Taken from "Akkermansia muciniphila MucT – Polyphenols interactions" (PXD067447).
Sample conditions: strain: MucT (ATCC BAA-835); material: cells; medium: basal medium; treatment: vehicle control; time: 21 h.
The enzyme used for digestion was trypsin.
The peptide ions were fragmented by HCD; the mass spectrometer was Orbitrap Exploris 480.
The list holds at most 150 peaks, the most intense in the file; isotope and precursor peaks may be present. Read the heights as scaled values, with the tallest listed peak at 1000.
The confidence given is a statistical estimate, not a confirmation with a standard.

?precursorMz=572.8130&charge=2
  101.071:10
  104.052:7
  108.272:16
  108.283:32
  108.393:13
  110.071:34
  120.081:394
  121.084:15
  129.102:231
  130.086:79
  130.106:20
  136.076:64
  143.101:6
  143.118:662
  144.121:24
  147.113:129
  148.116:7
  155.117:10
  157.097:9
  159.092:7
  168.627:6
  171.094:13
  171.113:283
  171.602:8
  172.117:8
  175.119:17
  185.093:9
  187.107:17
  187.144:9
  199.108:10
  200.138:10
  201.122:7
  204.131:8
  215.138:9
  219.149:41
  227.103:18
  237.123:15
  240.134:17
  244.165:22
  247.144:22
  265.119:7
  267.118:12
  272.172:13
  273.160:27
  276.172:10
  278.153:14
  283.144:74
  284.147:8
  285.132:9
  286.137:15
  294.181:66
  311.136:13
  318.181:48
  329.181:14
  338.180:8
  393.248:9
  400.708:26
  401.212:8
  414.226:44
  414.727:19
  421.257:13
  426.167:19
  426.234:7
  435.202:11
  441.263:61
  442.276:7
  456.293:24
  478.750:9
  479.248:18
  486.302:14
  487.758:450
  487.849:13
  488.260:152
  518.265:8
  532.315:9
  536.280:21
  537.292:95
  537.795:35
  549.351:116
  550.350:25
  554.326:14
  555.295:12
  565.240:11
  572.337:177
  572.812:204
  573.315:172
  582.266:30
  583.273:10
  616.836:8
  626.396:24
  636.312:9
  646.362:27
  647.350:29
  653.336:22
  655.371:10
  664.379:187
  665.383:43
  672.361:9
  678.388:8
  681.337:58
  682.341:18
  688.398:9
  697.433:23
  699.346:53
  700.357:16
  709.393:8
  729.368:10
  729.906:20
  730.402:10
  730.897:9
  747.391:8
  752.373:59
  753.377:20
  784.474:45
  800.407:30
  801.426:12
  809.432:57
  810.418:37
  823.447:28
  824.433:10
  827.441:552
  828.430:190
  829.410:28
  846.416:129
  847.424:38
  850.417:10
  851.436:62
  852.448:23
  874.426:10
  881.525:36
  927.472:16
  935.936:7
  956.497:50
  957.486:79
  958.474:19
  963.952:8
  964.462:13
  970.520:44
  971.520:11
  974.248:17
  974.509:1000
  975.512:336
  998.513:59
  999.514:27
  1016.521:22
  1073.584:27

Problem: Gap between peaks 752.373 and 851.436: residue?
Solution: A difference of 99.063 is observed; it matches valine (V), residue mass 99.068.

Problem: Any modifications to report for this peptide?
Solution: No.

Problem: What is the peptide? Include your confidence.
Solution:
1. AVFYDRVFK (confidence 0.99)

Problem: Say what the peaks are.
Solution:
147.113  y1
294.181  y2
393.248  y3
549.351  y4
664.379  y5
827.441  y6
414.226  y6^2
974.509  y7
487.758  y7^2
1073.584  y8
537.292  y8^2
171.113  b2
318.181  b3
752.373  b6
851.436  b7
998.513  b8
129.102  y1-18
130.086  y1-17
276.172  y2-18
646.362  y5-18
647.350  y5-17
809.432  y6-18
810.418  y6-17
956.497  y7-18
957.486  y7-17
478.750  y7-18^2
479.248  y7-17^2
143.118  a2
823.447  a7
970.520  a8
572.812  prec^2
219.149  int. VF-28
247.144  int. VF
283.144  int. FY-28
311.136  int. FY
426.167  int. FYD
435.202  int. YDR
582.266  int. FYDR
120.081  immonium F
136.076  immonium Y
121.084  immonium F 13C
130.106  y1-18 13C
144.121  a2 13C
148.116  y1 13C
172.117  b2 13C
284.147  int. FY-28 13C
414.727  y6^2 13C
488.260  y7^2 13C
537.795  y8^2 13C
550.350  y4 13C
573.315  prec^2 13C
583.273  int. FYDR 13C
665.383  y5 13C
753.377  b6 13C
975.512  y7 13C
999.514  b8 13C
Looks chimeric with: YTPSAGLPALR [z=2] - y1 175.119, b2 265.119, y4 456.293, y6 626.396, y7 697.433, y9 881.525, b10 971.520